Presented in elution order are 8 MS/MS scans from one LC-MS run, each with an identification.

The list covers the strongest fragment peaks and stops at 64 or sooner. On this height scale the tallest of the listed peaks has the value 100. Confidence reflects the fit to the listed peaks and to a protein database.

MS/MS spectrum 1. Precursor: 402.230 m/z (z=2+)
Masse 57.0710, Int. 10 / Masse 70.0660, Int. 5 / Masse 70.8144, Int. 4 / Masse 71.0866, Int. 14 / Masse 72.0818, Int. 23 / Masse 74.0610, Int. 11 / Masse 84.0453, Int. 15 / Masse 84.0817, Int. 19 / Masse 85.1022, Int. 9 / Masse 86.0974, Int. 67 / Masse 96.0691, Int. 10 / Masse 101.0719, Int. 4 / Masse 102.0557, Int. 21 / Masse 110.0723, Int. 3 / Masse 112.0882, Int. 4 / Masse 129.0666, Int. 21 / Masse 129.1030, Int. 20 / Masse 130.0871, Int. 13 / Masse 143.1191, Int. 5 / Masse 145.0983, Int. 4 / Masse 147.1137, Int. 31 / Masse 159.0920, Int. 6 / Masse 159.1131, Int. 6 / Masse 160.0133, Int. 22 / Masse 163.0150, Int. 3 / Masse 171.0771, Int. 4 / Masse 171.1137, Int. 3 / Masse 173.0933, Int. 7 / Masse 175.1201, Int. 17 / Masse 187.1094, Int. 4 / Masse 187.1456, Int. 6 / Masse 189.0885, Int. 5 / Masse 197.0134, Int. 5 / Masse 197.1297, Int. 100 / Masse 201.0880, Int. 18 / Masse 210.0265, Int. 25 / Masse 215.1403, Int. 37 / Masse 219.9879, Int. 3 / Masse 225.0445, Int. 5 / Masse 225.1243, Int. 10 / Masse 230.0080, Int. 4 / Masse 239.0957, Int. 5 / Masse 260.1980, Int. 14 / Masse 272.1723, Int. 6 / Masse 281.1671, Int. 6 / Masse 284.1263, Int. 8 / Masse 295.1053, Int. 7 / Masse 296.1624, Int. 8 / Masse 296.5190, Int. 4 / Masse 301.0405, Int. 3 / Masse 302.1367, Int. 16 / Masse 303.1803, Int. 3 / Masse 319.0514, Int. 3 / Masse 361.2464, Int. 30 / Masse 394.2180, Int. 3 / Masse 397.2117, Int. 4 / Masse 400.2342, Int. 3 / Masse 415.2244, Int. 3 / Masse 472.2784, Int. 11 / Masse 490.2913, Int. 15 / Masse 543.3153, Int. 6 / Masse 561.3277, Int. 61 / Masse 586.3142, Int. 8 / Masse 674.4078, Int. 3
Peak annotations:
- 147.1137: y1
- 260.1980: y2
- 361.2464: y3
- 490.2913: y4
- 561.3277: y5
- 281.1671: y5(2+)
- 674.4078: y6
- 129.1030: y1-H2O
- 130.0871: y1-NH3
- 472.2784: y4-H2O
- 543.3153: y5-H2O
- 225.1243: b2-H2O
- 296.1624: b3-H2O
- 102.0557: a1
- 215.1403: a2
- 284.1263: AET-H2O internal
- 302.1367: AET internal
- 74.0610: immonium T
- 84.0453: immonium E-H2O
- 84.0817: immonium K-NH3
- 86.0974: immonium L/I
Proposed sequence: EIAETLK [near certain, 99%]

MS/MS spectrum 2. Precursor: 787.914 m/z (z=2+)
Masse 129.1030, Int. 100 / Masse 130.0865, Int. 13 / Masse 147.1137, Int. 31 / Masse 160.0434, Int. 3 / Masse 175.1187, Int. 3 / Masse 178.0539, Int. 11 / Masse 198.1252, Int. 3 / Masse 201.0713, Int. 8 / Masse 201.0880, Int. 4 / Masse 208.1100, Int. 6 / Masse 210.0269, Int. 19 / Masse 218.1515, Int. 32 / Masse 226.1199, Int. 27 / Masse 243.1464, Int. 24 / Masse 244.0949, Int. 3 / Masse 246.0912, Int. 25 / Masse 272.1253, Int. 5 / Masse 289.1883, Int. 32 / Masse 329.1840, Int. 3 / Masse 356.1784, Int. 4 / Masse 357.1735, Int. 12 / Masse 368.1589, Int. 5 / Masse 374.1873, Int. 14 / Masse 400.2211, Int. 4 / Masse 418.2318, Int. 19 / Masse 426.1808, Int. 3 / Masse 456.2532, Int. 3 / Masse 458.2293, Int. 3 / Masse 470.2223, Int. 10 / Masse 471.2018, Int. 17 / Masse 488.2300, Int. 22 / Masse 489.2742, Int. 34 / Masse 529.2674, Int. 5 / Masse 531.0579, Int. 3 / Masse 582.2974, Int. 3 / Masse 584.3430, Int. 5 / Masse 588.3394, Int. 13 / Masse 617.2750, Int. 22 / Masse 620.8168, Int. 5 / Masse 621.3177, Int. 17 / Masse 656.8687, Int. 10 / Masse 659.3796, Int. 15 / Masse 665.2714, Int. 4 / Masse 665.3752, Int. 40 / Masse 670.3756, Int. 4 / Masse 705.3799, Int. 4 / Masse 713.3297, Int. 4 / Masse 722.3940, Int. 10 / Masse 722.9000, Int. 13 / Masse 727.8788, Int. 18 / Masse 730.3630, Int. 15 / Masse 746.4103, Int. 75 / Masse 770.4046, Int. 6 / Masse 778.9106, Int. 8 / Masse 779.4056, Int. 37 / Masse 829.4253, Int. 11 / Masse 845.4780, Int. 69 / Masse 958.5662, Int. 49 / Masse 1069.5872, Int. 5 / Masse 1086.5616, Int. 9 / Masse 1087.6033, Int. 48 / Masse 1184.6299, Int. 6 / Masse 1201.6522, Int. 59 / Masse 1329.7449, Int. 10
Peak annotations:
- 147.1137: y1
- 218.1515: y2
- 289.1883: y3
- 418.2318: y4
- 489.2742: y5
- 588.3394: y6
- 659.3796: y7
- 746.4103: y8
- 845.4780: y9
- 958.5662: y10
- 1087.6033: y11
- 1201.6522: y12
- 1329.7449: y13
- 665.3752: y13(2+)
- 722.3940: y14(2+)
- 246.0912: b2
- 374.1873: b3
- 488.2300: b4
- 617.2750: b5
- 730.3630: b6
- 829.4253: b7
- 1086.5616: b10
- 129.1030: y1-H2O
- 130.0865: y1-NH3
- 400.2211: y4-H2O
- 1069.5872: y11-H2O
- 1184.6299: y12-NH3
- 656.8687: y13-NH3(2+)
- 356.1784: b3-H2O
- 470.2223: b4-H2O
- 471.2018: b4-NH3
- 713.3297: b6-NH3
- 778.9106: prec-H2O(2+)
- 779.4056: prec-NH3(2+)
- 201.0880: AE internal
- 243.1464: NK internal
- 244.0949: NE internal
- 272.1253: AEA internal
- 329.1840: SAVA internal
- 722.9000: y14(2+) isotope
Proposed sequence: MNKNELVSAVAEAAK [near certain, 99%]

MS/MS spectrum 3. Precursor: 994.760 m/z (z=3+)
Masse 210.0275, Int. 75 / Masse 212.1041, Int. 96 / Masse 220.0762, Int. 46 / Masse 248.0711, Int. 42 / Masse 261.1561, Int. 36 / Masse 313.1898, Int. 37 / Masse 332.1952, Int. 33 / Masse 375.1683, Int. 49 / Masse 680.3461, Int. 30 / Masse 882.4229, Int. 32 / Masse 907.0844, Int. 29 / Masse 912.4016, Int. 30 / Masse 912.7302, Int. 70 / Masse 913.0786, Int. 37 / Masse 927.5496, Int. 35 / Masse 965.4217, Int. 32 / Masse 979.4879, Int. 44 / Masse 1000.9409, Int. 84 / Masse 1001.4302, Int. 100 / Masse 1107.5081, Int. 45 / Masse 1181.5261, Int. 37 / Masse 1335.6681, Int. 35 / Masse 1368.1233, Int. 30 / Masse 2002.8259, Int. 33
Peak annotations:
- 261.1561: y2
- 332.1952: y3
- 680.3461: y6
- 882.4229: y8
- 965.4217: y16(2+)
- 1000.9409: y17(2+)
- 1107.5081: y19(2+)
- 1368.1233: y23(2+)
- 248.0711: b2
- 220.0762: a2
- 375.1683: PNY internal
Proposed sequence: C(+57.02)SPNYFNVAYQNDNFHEAMGQYANK [very likely, 90%]

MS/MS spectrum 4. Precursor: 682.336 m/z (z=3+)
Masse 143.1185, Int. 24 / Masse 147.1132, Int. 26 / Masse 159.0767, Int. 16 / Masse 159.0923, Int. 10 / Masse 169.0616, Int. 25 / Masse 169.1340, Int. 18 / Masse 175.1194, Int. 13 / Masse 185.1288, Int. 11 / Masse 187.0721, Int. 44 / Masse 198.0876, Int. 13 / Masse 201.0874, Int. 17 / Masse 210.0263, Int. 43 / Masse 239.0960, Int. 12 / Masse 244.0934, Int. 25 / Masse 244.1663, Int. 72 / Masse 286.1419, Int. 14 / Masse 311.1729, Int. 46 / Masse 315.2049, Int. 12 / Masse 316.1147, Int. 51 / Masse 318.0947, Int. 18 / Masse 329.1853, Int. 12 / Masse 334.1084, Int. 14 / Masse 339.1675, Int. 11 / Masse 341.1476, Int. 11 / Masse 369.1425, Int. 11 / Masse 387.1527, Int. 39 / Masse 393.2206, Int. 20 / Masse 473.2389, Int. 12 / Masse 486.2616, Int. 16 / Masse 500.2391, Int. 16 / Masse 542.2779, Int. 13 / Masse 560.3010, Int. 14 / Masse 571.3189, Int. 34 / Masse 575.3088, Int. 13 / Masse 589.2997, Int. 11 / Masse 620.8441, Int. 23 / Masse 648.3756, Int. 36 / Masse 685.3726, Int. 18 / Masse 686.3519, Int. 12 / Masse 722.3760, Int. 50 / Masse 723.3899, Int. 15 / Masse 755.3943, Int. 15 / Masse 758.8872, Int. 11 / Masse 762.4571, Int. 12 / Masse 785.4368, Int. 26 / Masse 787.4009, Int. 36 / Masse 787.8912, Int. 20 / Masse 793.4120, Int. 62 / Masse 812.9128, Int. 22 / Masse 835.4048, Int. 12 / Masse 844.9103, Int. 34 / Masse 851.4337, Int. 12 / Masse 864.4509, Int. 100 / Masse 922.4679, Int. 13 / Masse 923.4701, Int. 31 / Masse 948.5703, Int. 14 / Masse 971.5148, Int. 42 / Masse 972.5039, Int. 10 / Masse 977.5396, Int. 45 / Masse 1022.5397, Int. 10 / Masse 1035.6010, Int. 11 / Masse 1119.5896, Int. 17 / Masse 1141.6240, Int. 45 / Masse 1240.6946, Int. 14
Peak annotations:
- 147.1132: y1
- 244.1663: y2
- 315.2049: y3
- 648.3756: y6
- 785.4368: y7
- 393.2206: y7(2+)
- 971.5148: y8
- 486.2616: y8(2+)
- 1141.6240: y10
- 571.3189: y10(2+)
- 1240.6946: y11
- 620.8441: y11(2+)
- 685.3726: y12(2+)
- 758.8872: y13(2+)
- 787.4009: y14(2+)
- 844.9103: y15(2+)
- 187.0721: b2
- 244.0934: b3
- 812.9128: y15-CH4SO(2+)
- 169.0616: b2-H2O
- 339.1675: b4-H2O
- 159.0767: a2
- 286.1419: GLD internal
- 334.1084: GM(+15.99)E internal
- 159.0923: immonium W
Proposed sequence: EGGLDGM(+15.99)EVGIWHGLYAPK [very likely, 90%]

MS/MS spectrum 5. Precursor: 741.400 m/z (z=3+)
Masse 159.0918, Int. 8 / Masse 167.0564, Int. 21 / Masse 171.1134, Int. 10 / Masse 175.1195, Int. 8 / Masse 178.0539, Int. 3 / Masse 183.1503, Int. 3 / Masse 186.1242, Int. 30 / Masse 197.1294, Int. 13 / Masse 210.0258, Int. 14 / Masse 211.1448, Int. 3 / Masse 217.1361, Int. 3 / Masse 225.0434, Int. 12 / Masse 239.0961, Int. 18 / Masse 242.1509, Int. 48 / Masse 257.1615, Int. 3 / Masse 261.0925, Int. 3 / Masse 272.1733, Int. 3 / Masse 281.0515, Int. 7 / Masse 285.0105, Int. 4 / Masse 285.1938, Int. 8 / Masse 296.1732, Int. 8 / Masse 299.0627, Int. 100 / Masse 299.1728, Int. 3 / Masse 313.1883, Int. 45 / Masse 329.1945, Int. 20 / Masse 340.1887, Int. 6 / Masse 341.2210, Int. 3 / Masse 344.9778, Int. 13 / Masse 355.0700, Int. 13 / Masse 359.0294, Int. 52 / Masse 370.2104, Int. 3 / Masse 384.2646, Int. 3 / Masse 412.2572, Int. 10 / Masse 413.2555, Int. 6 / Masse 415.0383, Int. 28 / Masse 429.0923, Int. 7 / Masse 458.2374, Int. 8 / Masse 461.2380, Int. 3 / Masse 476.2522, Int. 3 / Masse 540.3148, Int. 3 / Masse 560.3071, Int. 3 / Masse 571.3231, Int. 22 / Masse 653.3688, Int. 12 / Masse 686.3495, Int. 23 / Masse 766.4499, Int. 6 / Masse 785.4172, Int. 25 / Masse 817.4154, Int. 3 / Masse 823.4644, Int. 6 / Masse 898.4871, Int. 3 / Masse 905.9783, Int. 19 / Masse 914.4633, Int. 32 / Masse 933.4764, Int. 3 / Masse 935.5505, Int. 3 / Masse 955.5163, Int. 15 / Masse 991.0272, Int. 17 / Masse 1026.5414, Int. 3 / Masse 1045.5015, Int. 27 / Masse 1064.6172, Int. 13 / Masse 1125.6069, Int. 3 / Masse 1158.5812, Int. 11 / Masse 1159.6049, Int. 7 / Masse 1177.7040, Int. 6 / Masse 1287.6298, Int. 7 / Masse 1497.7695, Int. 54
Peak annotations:
- 175.1195: y1
- 272.1733: y2
- 329.1945: y3
- 458.2374: y4
- 571.3231: y5
- 686.3495: y6
- 785.4172: y7
- 914.4633: y8
- 1045.5015: y9
- 1158.5812: y10
- 1287.6298: y11
- 1497.7695: y13
- 905.9783: y17(2+)
- 955.5163: y18(2+)
- 991.0272: y19(2+)
- 242.1509: b3
- 313.1883: b4
- 412.2572: b5
- 540.3148: b7
- 1064.6172: b12
- 1177.7040: b13
- 285.1938: a4
- 384.2646: a5
- 171.1134: AV internal
- 183.1503: PL-CO internal
- 186.1242: GK internal
- 211.1448: PL internal
- 257.1615: AGK internal
- 261.0925: ME internal
- 299.1728: AVGA internal
- 340.1887: PLE internal
- 341.2210: AVAV internal
Proposed sequence: AAVAVGAGKPLEIMEVDLEGPR [near certain, 98%]

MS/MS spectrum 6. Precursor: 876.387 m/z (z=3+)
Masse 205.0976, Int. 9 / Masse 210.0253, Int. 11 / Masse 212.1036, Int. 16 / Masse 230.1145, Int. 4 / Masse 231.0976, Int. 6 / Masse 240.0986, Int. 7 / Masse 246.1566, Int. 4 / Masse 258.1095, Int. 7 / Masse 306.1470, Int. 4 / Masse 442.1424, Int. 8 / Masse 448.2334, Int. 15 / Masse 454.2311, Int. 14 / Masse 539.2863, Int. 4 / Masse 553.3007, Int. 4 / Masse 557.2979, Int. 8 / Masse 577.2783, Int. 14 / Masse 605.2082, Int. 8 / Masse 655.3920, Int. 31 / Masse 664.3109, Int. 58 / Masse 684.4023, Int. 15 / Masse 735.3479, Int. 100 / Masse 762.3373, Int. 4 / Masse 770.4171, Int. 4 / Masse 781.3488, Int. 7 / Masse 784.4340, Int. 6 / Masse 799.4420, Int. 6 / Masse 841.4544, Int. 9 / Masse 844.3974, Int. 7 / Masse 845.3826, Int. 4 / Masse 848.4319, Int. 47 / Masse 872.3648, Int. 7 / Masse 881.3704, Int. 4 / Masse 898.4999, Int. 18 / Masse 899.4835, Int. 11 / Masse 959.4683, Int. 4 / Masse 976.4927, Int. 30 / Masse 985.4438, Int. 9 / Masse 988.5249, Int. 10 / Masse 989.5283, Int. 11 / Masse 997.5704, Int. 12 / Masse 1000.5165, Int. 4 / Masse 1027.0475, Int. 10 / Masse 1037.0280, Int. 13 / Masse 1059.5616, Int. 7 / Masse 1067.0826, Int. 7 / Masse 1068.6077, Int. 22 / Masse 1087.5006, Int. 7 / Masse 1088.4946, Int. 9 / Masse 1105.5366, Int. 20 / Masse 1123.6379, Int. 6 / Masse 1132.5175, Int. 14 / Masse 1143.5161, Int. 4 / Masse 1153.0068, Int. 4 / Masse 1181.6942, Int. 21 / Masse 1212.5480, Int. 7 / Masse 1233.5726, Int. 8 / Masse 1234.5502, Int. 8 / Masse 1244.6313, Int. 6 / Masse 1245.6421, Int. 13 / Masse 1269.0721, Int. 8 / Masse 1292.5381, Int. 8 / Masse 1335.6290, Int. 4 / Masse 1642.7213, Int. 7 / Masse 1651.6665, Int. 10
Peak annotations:
- 448.2334: y3
- 577.2783: y4
- 664.3109: y5
- 735.3479: y6
- 848.4319: y7
- 976.4927: y8
- 1105.5366: y9
- 1335.6290: y11
- 1642.7213: y13
- 205.0976: b2
- 306.1470: b3
- 872.3648: b8
- 985.4438: b9
- 1132.5175: b10
- 1292.5381: b11
- 1651.6665: b14
- 959.4683: y8-NH3
- 1088.4946: y9-NH3
- 1153.0068: y19-NH3(2+)
- 881.3704: b15-H2O(2+)
- 212.1036: TQ-H2O internal
- 230.1145: TQ internal
- 231.0976: TE internal
- 240.0986: EQ-H2O internal
- 258.1095: EQ internal
Proposed sequence: GFTQDDAHIFC(+57.02)TEEQLASEC(+57.02)LR [near certain, 99%]

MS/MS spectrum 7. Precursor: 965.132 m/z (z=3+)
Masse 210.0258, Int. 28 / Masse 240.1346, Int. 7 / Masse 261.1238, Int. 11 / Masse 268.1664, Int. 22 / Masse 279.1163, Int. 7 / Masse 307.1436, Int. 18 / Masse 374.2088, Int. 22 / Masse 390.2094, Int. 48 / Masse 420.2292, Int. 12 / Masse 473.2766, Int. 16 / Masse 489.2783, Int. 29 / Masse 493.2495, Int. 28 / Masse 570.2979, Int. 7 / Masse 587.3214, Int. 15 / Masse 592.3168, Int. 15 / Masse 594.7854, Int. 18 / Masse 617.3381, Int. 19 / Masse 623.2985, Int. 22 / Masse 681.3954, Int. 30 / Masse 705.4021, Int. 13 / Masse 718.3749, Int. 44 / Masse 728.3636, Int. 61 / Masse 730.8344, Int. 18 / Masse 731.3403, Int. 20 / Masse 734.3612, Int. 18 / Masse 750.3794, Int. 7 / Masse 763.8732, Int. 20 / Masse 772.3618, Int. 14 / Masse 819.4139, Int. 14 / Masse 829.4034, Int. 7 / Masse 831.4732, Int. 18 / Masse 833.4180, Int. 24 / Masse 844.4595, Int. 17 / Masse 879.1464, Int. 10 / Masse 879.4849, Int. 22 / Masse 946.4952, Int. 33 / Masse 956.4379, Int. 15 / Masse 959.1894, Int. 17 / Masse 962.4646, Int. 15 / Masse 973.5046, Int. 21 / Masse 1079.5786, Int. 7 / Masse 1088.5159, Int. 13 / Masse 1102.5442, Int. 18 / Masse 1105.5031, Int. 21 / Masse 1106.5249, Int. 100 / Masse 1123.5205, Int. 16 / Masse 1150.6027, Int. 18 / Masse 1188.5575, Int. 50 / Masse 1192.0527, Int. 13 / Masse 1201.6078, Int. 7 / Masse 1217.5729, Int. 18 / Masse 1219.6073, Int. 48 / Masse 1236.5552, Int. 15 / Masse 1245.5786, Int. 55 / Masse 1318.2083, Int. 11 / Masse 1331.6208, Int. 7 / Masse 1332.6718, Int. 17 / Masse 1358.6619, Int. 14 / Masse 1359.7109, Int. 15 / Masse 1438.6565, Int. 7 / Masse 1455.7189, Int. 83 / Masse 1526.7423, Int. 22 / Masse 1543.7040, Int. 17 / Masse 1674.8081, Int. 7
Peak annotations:
- 307.1436: y2
- 420.2292: y3
- 833.4180: y7
- 962.4646: y8
- 1188.5575: y10
- 594.7854: y10(2+)
- 1245.5786: y11
- 623.2985: y11(2+)
- 1358.6619: y12
- 1455.7189: y13
- 728.3636: y13(2+)
- 1526.7423: y14
- 763.8732: y14(2+)
- 279.1163: b2
- 734.3612: b6
- 1123.5205: b11
- 1438.6565: b14
- 1105.5031: b11-H2O
- 1236.5552: b12-H2O
- 268.1664: PIG internal
Proposed sequence: MFVDQLSSGGTMIAPIGPEEGEQVLC(+57.02)K [very likely, 90%]

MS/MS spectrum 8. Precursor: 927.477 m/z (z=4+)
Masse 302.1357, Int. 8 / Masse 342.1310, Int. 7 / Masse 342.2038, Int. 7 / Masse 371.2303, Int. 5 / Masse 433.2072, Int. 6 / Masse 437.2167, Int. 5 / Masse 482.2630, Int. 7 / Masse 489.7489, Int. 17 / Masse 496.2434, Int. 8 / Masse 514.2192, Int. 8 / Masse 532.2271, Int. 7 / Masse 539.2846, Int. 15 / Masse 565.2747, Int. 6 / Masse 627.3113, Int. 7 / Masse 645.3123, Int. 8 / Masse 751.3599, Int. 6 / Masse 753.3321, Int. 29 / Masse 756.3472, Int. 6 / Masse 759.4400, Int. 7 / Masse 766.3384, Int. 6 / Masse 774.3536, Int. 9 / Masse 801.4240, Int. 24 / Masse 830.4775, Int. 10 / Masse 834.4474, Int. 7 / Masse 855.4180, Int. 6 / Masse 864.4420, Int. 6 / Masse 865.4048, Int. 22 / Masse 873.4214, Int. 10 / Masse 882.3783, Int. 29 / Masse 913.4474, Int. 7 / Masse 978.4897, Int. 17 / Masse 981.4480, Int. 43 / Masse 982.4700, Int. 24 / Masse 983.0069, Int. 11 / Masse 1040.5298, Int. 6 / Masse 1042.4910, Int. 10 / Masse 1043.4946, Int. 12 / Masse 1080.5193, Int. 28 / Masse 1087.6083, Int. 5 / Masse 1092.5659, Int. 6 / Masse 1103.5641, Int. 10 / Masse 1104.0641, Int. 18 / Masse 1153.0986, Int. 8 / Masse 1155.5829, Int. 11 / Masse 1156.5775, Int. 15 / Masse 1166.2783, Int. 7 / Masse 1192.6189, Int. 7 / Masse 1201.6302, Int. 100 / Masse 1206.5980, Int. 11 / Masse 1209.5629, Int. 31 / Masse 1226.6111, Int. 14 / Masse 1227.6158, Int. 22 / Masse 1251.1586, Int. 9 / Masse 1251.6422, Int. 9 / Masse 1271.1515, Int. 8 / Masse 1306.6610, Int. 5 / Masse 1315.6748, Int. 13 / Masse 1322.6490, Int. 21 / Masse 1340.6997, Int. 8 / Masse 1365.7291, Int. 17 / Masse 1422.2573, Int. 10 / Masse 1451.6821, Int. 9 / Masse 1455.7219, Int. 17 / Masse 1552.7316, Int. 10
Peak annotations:
- 759.4400: y7
- 830.4775: y8
- 1087.6083: y10
- 1103.5641: y20(2+)
- 1153.0986: y21(2+)
- 1201.6302: y22(2+)
- 801.4240: y22(3+)
- 1251.1586: y23(2+)
- 834.4474: y23(3+)
- 1315.6748: y24(2+)
- 766.3384: b7
- 865.4048: b8
- 978.4897: b9
- 1206.5980: b11
- 1192.6189: y22-H2O(2+)
- 1306.6610: y24-H2O(2+)
- 342.1310: PED internal
- 342.2038: IVE internal
- 371.2303: GTLV internal
- 1104.0641: y20(2+) isotope
Proposed sequence: NPPEDVNVIVEVPVGGQPIKYEMDKEAGTLVVDR [very likely, 90%]

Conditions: The protease used was trypsin. Mass spectrometer used: Q Exactive.